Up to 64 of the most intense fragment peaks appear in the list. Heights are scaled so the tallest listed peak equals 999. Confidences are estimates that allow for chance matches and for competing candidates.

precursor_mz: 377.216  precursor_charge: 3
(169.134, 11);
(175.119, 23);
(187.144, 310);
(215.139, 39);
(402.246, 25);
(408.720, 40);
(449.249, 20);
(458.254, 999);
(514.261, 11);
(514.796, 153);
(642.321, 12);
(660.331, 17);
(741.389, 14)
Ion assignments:
y(8)²⁺: 458.254
a(2): 187.144
y(9)²⁺: 514.796
y(7)²⁺: 408.720
b(2): 215.139
y(4): 402.246
y(1): 175.119
y(8)-H2O²⁺: 449.249
y(6): 660.331
y(6)-H2O: 642.321
y(5)-NH3: 514.261
Rank 1: TIVREEGAVR, probability 0.99
Elemental formula: C47H84N16O16

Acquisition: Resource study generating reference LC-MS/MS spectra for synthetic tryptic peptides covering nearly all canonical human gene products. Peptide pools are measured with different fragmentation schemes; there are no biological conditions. Sample details: run type: standard. Method used for fragmentation: HCD. Material: synthetic peptides.